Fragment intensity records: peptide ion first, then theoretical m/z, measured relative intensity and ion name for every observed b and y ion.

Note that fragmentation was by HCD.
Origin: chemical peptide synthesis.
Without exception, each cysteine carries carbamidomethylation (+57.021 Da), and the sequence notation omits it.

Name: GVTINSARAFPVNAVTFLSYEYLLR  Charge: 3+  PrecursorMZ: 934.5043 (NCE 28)
175.119 (276) y1+
258.145 (106) b3+
288.203 (100) y2+
664.359 (103) b13++
693.393 (234) y5+
699.878 (656) b14++
749.412 (82) b15++
856.456 (521) y6+
873.470 (224) b17++
943.488 (969) y7+
1002.035 (77) y17++
1017.548 (1000) b10+
1056.572 (486) y8+
1203.641 (479) y9+
1304.688 (960) y10+
1403.757 (112) y11+
1497.817 (113) b15+
1588.837 (99) y13+

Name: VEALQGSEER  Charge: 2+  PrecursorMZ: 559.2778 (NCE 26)
175.119 (44) y1+
229.118 (910) b2+
300.155 (857) b3+
304.162 (86) y2+
353.162 (115) y6++
409.704 (69) y7++
413.239 (193) b4+
433.204 (44) y3+
445.222 (99) y8++
509.744 (56) y9++
520.236 (108) y4+
541.298 (104) b5+
577.258 (1000) y5+
598.320 (14) b6+
685.352 (5) b7+
705.316 (823) y6+
814.394 (4) b8+
818.400 (337) y7+
889.437 (837) y8+
1018.480 (85) y9+

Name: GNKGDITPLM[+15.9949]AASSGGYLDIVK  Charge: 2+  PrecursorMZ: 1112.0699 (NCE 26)
246.181 (66) y2+
359.265 (115) y3+
472.215 (131) b5+
474.292 (96) y4+
585.299 (378) b6+
686.347 (686) b7+
896.484 (106) b9+
932.941 (125) b19++
989.483 (83) b20++
1026.538 (273) y20++
1038.547 (225) y10+
1043.519 (91) b10+
1109.584 (94) y11+
1180.621 (125) y12+
1185.593 (84) b12+
1327.656 (110) y13+
1537.793 (1000) y15+
1638.841 (285) y16+
1864.875 (101) b19+
1923.973 (80) y19+

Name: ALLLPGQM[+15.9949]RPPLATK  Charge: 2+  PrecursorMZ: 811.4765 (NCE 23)
147.113 (12) y1+
185.128 (125) b2+
248.160 (72) y2+
298.213 (867) b3+
319.198 (24) y3+
411.297 (287) b4+
508.349 (18) b5+
606.332 (1000) y11++
626.387 (87) y6+
662.874 (389) y12++
687.900 (19) b13++
719.416 (172) y13++
738.424 (49) b14++
775.958 (18) y14++
782.488 (24) y7+
929.524 (24) y8+
996.566 (79) b9+
1114.604 (42) y10+
1211.656 (936) y11+
1324.741 (56) y12+
1374.793 (39) b13+

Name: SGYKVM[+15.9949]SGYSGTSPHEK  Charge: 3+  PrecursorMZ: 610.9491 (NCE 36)
145.061 (229) b2+
147.113 (131) y1+
276.155 (113) y2+
308.124 (94) b3+
341.665 (47) b6++
378.188 (33) y7++
385.181 (90) b7++
413.214 (349) y3+
413.692 (85) b8++
436.219 (44) b4+
510.267 (867) y4+
535.287 (155) b5+
567.250 (49) b11++
597.299 (226) y5+
682.323 (213) b6+
698.347 (227) y6+
755.368 (682) y7+
762.362 (228) y14++
769.355 (45) b7+
826.376 (396) b8+
842.400 (1000) y8+
989.440 (47) b9+
1005.464 (136) y9+
1149.517 (29) y11+

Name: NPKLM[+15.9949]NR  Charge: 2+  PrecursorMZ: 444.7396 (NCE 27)
175.119 (49) y1+
212.103 (21) b2+
289.162 (35) y2+
339.192 (420) y5++
340.198 (38) b3+
387.718 (1000) y6++
549.281 (344) y4+
677.376 (167) y5+
774.429 (50) y6+

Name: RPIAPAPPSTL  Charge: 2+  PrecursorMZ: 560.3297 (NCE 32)
132.102 (28) y1+
233.150 (103) y2+
268.171 (26) b5++
303.690 (25) b6++
320.182 (2) y3+
352.216 (111) b7++
367.245 (21) b3+
400.742 (19) b8++
417.234 (46) y4+
438.282 (68) b4+
444.259 (5) b9++
494.782 (2) b10++
514.287 (326) y5+
535.335 (13) b5+
606.372 (1000) b6+
682.377 (6) y7+
703.425 (45) b7+
753.414 (5) y8+
887.510 (123) b9+
988.557 (35) b10+

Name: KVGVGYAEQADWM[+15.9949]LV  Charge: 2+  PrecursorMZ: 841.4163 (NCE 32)
231.170 (482) y2+
378.206 (234) y3+
559.777 (137) b11++
604.345 (202) b6+
652.817 (370) b12++
675.382 (222) b7+
726.335 (205) b13++
804.425 (239) b8+
1003.521 (278) b10+
1118.548 (1000) b11+
1304.627 (228) b12+

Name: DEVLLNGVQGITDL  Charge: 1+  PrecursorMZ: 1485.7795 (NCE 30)
245.077 (224) b2+
344.145 (1000) b3+
348.177 (190) y3+
457.229 (682) b4+
570.313 (354) b5+
646.341 (181) y6+
741.378 (222) b7+
840.446 (147) b8+

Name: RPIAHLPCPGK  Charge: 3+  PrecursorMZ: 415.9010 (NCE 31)
147.113 (107) y1+
204.134 (122) y2+
254.161 (20) b2+
279.639 (154) y5++
288.174 (450) b5++
301.187 (1000) y3+
336.181 (14) y6++
344.716 (74) b6++
367.245 (52) b3+
393.243 (32) b7++
404.710 (13) y7++
438.282 (657) b4+
440.229 (4) y8++
461.218 (154) y4+
473.258 (84) b8++
550.295 (5) b10++
558.270 (409) y5+
575.341 (810) b5+
671.354 (64) y6+
688.425 (181) b6+
808.413 (6) y7+
945.509 (14) b8+

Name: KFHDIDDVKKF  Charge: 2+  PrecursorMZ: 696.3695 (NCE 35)
166.086 (32) y1+
276.171 (172) b2+
294.181 (1000) y2+
378.687 (10) b6++
413.230 (228) b3+
422.276 (232) y3+
436.201 (63) b7++
485.735 (20) b8++
521.345 (109) y4+
528.257 (230) b4+
549.783 (92) b9++
558.788 (229) y9++
613.830 (86) b10++
632.322 (40) y10++
636.372 (50) y5+
641.341 (146) b5+
751.398 (49) y6+
756.367 (124) b6+
864.483 (60) y7+
871.394 (360) b7+
970.463 (334) b8+
979.509 (109) y8+
1098.558 (152) b9+
1116.568 (99) y9+
1263.637 (30) y10+